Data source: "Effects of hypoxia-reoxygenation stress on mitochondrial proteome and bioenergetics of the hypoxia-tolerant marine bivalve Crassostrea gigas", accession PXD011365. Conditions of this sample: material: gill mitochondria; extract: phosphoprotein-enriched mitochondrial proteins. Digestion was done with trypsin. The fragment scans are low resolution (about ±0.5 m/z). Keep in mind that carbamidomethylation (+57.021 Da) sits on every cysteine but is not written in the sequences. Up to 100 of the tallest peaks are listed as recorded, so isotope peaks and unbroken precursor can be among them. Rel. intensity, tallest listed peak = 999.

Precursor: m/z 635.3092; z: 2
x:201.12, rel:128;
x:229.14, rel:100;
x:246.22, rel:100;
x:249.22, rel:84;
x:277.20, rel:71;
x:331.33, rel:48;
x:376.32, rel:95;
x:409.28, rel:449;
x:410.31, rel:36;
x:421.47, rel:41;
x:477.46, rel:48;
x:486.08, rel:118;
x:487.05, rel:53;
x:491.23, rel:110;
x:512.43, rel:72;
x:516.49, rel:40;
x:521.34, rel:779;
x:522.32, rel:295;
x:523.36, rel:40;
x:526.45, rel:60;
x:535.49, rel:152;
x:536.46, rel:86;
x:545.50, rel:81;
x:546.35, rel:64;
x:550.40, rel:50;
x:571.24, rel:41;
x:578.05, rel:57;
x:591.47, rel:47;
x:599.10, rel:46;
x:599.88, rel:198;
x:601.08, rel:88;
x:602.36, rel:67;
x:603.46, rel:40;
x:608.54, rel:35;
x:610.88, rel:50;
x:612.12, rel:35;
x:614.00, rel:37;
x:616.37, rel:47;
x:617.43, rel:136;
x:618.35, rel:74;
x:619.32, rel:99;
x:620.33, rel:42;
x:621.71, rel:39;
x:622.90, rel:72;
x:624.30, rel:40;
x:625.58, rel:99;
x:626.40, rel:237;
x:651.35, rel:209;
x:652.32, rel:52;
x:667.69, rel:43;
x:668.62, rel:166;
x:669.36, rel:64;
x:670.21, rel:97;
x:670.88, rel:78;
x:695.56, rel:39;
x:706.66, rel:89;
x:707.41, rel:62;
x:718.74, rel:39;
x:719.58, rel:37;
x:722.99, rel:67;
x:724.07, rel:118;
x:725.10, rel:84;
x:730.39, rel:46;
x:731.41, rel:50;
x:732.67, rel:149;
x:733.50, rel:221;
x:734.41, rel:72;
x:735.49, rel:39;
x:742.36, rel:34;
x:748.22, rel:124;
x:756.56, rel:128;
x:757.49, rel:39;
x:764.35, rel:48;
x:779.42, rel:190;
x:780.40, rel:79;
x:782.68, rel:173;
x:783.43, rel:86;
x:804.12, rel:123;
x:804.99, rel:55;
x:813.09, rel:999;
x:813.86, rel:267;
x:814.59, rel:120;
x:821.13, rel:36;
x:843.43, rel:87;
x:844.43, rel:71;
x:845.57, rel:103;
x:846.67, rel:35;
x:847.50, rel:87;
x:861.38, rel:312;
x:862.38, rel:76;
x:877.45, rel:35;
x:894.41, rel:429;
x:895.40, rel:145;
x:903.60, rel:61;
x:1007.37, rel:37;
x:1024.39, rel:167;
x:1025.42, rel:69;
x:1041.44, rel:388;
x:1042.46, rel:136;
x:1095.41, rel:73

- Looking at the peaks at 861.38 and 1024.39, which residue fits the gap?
  Gap 163.01: tyrosine (Y), residue mass 163.06.

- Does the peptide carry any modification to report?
  No modification to report.

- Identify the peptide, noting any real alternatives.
  DLFDQELYAR
ID confidence: 0.99
Alternatives: nothing close

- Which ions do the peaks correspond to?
  246.22,y2
409.28,y3
522.32,y4
651.35,y5
779.42,y6
894.41,y7
1041.44,y8
521.34,y8²⁺
229.14,b2
491.23,b4
619.32,b5
748.22,b6
861.38,b7
1024.39,b8
1095.41,b9
877.45,y7-NH3
843.43,b7-H2O
1007.37,b8-NH3
201.12,a2
626.40,parent-H2O²⁺
410.31,y3 isotope
523.36,y4 isotope
620.33,b5 isotope
652.32,y5 isotope
780.40,y6 isotope
862.38,b7 isotope
895.40,y7 isotope
1025.42,b8 isotope
1042.46,y8 isotope

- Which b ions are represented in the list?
  b2, b4, b5, b6, b7, b8 and b9.

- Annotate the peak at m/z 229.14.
  It is b2 at m/z 229.14: the first 2 residues (DL), charge 1+.

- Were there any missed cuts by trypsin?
  No site was missed.

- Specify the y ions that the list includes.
  y2, y3, y4, y5, y6, y7 and y8.